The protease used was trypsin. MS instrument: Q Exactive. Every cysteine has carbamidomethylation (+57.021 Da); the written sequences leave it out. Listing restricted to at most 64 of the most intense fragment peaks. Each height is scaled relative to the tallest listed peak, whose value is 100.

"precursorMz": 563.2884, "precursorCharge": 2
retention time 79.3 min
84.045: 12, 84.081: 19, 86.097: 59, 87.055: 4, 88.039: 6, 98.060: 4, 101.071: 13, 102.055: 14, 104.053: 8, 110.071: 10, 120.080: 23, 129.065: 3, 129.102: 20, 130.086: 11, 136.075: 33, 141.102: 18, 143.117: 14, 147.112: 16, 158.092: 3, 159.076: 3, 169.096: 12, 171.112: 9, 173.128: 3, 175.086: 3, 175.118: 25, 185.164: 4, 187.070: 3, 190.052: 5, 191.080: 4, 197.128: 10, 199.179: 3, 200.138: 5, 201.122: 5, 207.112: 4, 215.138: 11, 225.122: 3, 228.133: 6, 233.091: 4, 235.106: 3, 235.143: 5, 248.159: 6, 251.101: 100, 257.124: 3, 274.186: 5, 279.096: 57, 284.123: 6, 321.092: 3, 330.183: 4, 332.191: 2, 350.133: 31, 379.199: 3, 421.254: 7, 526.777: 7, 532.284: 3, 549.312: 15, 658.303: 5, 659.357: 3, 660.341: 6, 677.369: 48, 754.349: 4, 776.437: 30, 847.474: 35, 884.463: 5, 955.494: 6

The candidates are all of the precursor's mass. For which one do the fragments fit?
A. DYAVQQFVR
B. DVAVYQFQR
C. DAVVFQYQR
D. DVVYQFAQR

It's A: DYAVQQFVR. Matched b and y ions: 9 for A, 1 for B, 4 for C and 1 for D.

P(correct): 99%
Annotated peaks: y1 (175.118), y2 (274.186), y3 (421.254), y4 (549.312), y5 (677.369), y6 (776.437), y7 (847.474), b2 (279.096), b3 (350.133), y1-NH3 (158.092), y4-NH3 (532.284), y5-NH3 (660.341), a1 (88.039), a2 (251.101), AV-CO internal (143.117), AV internal (171.112), VQ-CO internal (200.138), YA-CO internal (207.112), VQ internal (228.133), YA internal (235.106), QQ internal (257.124), Q-NH3 immonium (84.045), Q immonium (101.071), F immonium (120.080), Y immonium (136.075)